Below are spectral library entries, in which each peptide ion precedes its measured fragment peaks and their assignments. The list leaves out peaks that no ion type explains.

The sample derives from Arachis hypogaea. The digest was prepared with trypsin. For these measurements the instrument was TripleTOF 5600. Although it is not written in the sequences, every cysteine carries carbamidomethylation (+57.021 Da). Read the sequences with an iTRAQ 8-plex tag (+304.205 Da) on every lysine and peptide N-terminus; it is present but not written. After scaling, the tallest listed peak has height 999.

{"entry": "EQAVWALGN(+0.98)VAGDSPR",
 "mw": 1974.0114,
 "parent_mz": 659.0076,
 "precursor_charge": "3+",
 "mz_values": [175.116,255.147,305.209,359.207,434.254,562.321,602.287,633.357,701.350,732.418,816.370,873.403,918.498,986.495,989.543],
 "intensity_values": [480,213,365,502,390,267,457,543,415,999,212,577,276,298,342],
 "annotation": ["y1","y2-NH3","tag ion","y3","b1","b2","y6","b3","y7","b4","y8","y9","b5","y10","b6"]}
Confidence in the match: 0.98

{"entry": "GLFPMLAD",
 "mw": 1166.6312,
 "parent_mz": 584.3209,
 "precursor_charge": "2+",
 "mz_values": [134.043,187.070,205.080,229.100,342.185,362.233,447.324,475.318,546.258,594.390,622.387,719.444,850.484,963.559],
 "intensity_values": [87,21,119,92,54,214,163,426,32,157,999,39,575,95],
 "annotation": ["y1","y2-H2O","y2","internal-PM","internal-PML","b1","a2","b2","y5","a3","b3","b4","b5","b6"]}
Confidence in the match: 0.99

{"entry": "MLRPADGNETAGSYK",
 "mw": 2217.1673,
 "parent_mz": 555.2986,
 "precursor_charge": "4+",
 "mz_values": [136.073,305.209,436.249,451.317,614.381,644.828,758.432,1045.571,1131.626,1159.626,1371.693,1389.703],
 "intensity_values": [512,331,190,999,179,142,177,133,140,414,224,185],
 "annotation": ["imm Y","tag ion","b1","y1","y2","b9++","y4","b7","a8","b8","b10-H2O","b10"]}
Confidence in the match: 0.99